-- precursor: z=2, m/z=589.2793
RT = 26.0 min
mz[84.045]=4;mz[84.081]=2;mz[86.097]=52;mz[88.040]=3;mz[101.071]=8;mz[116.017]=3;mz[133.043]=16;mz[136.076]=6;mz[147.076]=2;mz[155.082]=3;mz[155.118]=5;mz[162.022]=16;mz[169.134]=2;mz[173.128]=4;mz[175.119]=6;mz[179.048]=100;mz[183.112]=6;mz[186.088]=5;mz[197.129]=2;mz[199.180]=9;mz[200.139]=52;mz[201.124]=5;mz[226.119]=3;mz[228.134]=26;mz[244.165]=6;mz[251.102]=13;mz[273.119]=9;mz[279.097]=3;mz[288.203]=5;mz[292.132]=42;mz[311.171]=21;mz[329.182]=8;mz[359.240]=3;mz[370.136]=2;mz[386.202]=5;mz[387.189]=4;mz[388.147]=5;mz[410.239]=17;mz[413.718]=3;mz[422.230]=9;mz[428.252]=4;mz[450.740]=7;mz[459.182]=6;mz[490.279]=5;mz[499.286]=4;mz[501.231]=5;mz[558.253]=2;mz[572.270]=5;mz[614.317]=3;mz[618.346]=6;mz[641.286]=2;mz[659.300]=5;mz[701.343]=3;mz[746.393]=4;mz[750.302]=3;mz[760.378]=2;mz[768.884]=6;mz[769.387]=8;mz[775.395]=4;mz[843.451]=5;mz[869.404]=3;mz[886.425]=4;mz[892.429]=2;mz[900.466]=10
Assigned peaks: 84.045 [imm. Q-NH3] | 86.097 [imm. L/I] | 88.040 [imm. D] | 101.071 [imm. Q] | 133.043 [imm. C(cam)] | 173.128 [TV-CO internal] | 179.048 [y1] | 183.112 [TV-H2O internal] | 186.088 [GQ internal] | 200.139 [a2] | 201.124 [TV internal] | 228.134 [b2] | 273.119 [SGQ internal] | 292.132 [y2] | 311.171 [b3-H2O] | 329.182 [b3] | 386.202 [SGQL internal] | 387.189 [TVAD internal] | 388.147 [DSGQ internal] | 410.239 [b4-H2O] | 428.252 [b4] | 499.286 [b5] | 614.317 [b6] | 701.343 [b7] | 750.302 [y7] | 869.404 [b9-NH3] | 886.425 [b9]
First choice: NITVADSGQLC[+57.0215]
Match probability: 0.99
Close rivals: n/a
Modified residues: carbamidomethylation on C11
Theoretical neutral mass: 1176.5445 Da
Precursor mass error: -0.4 ppm
Matched intensity: 69%
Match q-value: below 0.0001
Protein's organism: Nezara viridula
Stretches of unproven order: N1-I2, G8-Q9

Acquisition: Source organism: Nezara viridula. Salivary gland proteomes of two phytophagous stink bugs, the invasive brown marmorated stink bug and the native southern green stink bug, were characterised by LC-MS/MS to compare salivary protein functions relevant to plant-insect interactions. This part of the dataset holds the southern green stink bug sample. Sample conditions: material: salivary glands; sex and stage: mature female; extract: soluble protein extract, trypsin digest. Cleavage enzyme: trypsin. Run on Q Exactive Plus.